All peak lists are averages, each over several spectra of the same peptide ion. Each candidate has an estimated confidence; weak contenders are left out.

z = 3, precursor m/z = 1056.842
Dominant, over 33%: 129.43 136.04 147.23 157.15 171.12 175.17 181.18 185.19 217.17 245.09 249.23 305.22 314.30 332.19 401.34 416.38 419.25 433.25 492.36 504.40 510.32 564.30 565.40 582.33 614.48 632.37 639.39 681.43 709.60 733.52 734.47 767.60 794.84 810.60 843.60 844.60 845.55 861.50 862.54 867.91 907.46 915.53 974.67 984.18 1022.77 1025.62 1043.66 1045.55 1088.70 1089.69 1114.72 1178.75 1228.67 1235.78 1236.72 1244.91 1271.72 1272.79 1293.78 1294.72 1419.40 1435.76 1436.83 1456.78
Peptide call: SPFSYVSGSVLHQDDIAEFN[Deamidated]LQTQAQSAK
Confidence: possible, 55%
Other possibilities: SPFSYVSGSVLHQ[Deamidated]DDIAEFNLQTQAQSAK (unlikely, 35%); SPFSYVSGSVLHQDDIAEFNLQ[Deamidated]TQAQSAK (unlikely, 5%)
The fragments leave the site open.
Identified fragments for the first candidate: imm. Y at 136.04, y1 at 147.23, a2 at 157.15, b2 at 185.19, y3 at 305.22, b3-H2O at 314.30, b3 at 332.19, b4 at 419.25, y4 at 433.25, y5 at 504.40, b5-H2O at 564.30, b5 at 582.33, y6 at 632.37, b6 at 681.43, y7 at 733.52, y7 13C at 734.47, b15++ at 810.60, y8 at 861.50, y8 13C at 862.54, y9 at 974.67, y10 at 1089.69, y11 at 1236.72, y23++ at 1244.91, y26++ at 1419.40, y13 at 1436.83

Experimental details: Organism of origin: Zea mays. Fragmentation mode: HCD. Fragment masses are of low resolution, good to about 0.5 m/z.